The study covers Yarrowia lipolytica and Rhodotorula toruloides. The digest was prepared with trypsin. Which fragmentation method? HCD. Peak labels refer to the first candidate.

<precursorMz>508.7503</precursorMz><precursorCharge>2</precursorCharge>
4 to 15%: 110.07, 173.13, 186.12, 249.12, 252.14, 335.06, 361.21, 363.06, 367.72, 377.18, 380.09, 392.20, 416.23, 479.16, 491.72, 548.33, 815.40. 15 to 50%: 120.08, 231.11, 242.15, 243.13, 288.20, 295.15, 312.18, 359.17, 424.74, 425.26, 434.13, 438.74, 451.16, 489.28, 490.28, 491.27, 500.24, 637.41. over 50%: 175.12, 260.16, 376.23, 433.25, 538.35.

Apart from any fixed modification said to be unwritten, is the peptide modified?
Yes, namely trioxidation on C1.

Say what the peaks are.
- 175.12: y1
- 288.20: y2
- 425.26: y3
- 538.35: y4
- 637.41: y5
- 376.23: y6²⁺
- 433.25: y7²⁺
- 380.09: b3
- 479.16: b4
- 367.72: y6-NH3²⁺
- 424.74: y7-NH3²⁺
- 363.06: b3-NH3
- 451.16: a4
- 500.24: p-NH3²⁺
- 110.07: imm. H

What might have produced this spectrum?
C[+47.9847]NNVLHIR - fairly confident, 90%

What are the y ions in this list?
y1, y2, y3, y4, y5, y6 and y7.

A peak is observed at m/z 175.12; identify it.
Assignment for m/z 175.12: y1, i.e. the last residue (R), charge 1+.

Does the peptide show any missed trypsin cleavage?
No.